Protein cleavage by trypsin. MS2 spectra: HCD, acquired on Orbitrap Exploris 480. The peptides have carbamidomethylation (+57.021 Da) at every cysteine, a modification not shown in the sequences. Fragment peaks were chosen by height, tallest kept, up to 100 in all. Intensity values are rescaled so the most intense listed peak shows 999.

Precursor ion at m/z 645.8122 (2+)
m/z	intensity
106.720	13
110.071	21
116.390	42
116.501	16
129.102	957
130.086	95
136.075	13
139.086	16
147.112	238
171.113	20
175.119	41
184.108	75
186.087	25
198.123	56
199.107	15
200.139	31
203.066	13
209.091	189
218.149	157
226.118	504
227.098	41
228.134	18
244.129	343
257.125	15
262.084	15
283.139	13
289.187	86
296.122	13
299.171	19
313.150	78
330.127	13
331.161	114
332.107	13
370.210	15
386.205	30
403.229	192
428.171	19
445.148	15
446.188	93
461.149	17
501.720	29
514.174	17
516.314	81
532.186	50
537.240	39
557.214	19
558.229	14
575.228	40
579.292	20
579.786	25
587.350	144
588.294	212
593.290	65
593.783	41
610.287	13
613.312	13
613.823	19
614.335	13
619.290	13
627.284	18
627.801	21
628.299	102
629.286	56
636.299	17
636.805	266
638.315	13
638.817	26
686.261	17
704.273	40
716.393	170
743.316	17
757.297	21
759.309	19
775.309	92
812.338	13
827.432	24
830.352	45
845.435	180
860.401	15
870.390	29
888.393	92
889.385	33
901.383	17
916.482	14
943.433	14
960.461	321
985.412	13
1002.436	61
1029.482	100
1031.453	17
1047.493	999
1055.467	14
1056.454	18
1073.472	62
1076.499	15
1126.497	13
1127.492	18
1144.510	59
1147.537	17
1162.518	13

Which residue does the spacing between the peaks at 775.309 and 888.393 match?
A difference of 113.084 is observed; it matches leucine or isoleucine (L/I), residue mass 113.084.

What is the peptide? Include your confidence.
#1 DKSDEEAINAAK [secure, 99%]

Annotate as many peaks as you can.
y1-H2O at 129.102, y1-NH3 at 130.086, y1 at 147.112, internal-NA at 186.087, y2-H2O at 200.139, internal-SD at 203.066, y2 at 218.149, b2-H2O at 226.118, internal-IN at 228.134, b2 at 244.129, internal-NAA at 257.125, y3 at 289.187, internal-AIN at 299.171, b3-H2O at 313.150, internal-EEA at 330.127, b3 at 331.161, internal-SDE at 332.107, internal-AINA at 370.210, y4-NH3 at 386.205, y4 at 403.229, b4 at 446.188, internal-SDEE at 461.149, b9++ at 501.720, y5 at 516.314, b10++ at 537.240, b5-H2O at 557.214, b5 at 575.228, y11-H2O++ at 579.292, y11-NH3++ at 579.786, y6 at 587.350, y11++ at 588.294, precursor-H2O++ at 636.805, b6-H2O at 686.261, b6 at 704.273, y7 at 716.393, b7-H2O at 757.297, b7 at 775.309, y8-H2O at 827.432, y8 at 845.435, a8 at 860.401, b8-H2O at 870.390, b8 at 888.393, y9-NH3 at 943.433, y9 at 960.461, b9-NH3 at 985.412, b9 at 1002.436, y10-H2O at 1029.482, y10 at 1047.493, b10-H2O at 1055.467, b10-NH3 at 1056.454, b10 at 1073.472, b11-H2O at 1126.497, b11-NH3 at 1127.492, b11 at 1144.510